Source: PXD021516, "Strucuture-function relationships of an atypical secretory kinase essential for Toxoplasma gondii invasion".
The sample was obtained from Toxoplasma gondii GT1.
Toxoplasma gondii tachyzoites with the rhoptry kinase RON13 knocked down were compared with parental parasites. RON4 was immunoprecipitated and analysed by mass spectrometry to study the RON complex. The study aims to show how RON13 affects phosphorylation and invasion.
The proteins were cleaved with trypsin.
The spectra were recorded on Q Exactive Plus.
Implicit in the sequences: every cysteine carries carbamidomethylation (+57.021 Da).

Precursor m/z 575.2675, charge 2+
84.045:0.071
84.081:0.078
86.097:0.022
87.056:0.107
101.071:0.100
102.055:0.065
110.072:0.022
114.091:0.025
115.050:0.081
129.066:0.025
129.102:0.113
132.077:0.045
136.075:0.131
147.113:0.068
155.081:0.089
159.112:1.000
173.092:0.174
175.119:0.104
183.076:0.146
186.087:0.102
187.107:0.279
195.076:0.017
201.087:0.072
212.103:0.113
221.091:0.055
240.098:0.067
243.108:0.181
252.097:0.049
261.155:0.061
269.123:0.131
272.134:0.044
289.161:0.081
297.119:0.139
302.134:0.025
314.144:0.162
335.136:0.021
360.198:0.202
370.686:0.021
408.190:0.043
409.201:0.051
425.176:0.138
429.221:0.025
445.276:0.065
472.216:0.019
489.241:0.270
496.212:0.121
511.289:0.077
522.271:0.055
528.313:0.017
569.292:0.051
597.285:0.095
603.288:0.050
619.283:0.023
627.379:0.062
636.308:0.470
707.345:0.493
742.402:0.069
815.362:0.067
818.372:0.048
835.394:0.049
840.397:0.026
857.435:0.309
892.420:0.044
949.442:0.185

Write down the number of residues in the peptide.
Length: 11 residues.

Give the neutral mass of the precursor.
1148.520 Da [(m/z − 1.00728) × 2].

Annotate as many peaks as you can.
707.345: y6
636.308: y5
489.241: y4
360.198: y3
949.442: y9
243.108: GGQ internal
173.092: a2
314.144: AGGQ internal
183.076: b2-H2O
297.119: b4-H2O
425.176: b5-H2O
496.212: b6-H2O
87.056: immonium N
175.119: y1
186.087: GQ internal
101.071: immonium Q
289.161: y2
115.050: GG internal
201.087: b2
84.045: immonium E-H2O
240.098: b3-H2O
102.055: a1
409.201: y7-H2O^2
835.394: y7
818.372: y7-NH3
272.134: y2-NH3
892.420: y8
129.066: AG internal
619.283: y5-NH3
472.216: y4-NH3

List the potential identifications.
{"EAGGQAFEANR": 0.99}

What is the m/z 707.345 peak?
At m/z 707.345: y6, corresponding to the last 6 residues (AFEANR), charge 1+.

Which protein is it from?
Tetratricopeptide repeat-containing protein (TGGT1_216050, A0A125YPN8), residues 19 to 29.

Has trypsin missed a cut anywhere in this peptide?
Zero missed sites.

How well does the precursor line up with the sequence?
Theory gives m/z 575.2678; the error is then -0.5 ppm.